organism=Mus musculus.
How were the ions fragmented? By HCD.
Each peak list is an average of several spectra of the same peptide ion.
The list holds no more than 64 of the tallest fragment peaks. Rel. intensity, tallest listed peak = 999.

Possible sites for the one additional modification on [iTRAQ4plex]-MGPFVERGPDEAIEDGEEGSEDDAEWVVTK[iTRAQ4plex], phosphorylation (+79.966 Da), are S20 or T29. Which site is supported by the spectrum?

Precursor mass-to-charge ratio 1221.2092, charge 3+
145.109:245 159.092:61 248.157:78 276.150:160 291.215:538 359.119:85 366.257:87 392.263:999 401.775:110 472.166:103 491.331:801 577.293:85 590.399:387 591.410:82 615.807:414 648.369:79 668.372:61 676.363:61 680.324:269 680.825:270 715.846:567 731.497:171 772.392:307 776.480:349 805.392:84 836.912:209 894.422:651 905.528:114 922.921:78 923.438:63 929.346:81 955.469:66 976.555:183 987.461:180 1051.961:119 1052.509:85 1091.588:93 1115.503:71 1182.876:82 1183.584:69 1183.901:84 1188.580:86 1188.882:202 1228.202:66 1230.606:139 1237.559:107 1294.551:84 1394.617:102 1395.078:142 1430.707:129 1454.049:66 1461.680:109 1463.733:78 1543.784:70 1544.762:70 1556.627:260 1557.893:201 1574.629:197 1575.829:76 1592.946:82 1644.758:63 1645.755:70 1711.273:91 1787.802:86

S20 is the modified position, so the peptide reads [iTRAQ4plex]-MGPFVERGPDEAIEDGEEGS[Phospho]EDDAEWVVTK[iTRAQ4plex]. The modification must be on S20, not on T29, to fit y2 at 392.263, y3 at 491.331 and y4 at 590.399.

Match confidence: firm, 99%
Fragment assignments:
291.215 → y1
392.263 → y2
491.331 → y3
590.399 → y4
776.480 → y5
905.528 → y6
976.555 → y7
1091.588 → y8
276.150 → b1
577.293 → b4
676.363 → b5
1230.606 → b10
615.807 → b10(2+)
680.324 → b11(2+)
715.846 → b12(2+)
1543.784 → b13
772.392 → b13(2+)
836.912 → b14(2+)
894.422 → b15(2+)
987.461 → b17(2+)
1461.680 → y12-H3PO4
1644.758 → y29-H3PO4(2+)
1294.551 → b23-H3PO4(2+)
248.157 → a1
648.369 → a5
159.092 → W immonium
145.109 → cleaved tag
591.410 → y4 iso1
680.825 → b11(2+) iso1